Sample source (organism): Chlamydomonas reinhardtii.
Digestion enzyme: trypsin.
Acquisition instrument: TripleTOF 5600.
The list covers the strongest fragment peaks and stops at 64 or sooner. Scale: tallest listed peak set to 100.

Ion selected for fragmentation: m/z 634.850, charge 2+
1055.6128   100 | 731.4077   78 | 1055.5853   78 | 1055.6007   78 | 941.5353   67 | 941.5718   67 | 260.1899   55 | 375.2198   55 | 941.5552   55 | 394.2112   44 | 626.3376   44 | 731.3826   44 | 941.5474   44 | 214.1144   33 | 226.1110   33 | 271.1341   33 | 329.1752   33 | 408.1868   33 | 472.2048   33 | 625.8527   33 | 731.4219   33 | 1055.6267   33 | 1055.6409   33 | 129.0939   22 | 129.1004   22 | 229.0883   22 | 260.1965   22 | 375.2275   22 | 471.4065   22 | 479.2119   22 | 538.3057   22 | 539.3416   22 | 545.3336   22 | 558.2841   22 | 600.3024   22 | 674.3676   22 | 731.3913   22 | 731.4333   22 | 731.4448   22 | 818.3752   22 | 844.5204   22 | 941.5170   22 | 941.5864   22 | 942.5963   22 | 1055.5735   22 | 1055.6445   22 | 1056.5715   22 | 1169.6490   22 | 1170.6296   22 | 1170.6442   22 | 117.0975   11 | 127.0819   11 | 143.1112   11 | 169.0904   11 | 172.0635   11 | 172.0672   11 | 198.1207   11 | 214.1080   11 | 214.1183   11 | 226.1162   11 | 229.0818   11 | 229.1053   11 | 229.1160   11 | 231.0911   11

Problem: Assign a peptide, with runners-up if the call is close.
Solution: VNGGPLGEGLDKL
Conf.: very high, 99%

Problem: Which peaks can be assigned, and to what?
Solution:
941.5353  y9
626.3376  prec-NH3^2+
329.1752  y6-NH3^2+
408.1868  b5-NH3
625.8527  prec-H2O^2+
260.1965  y2
375.2275  y3
538.3057  b6
545.3336  y5
674.3676  y6
731.3913  y7
1055.5735  y11
214.1183  b2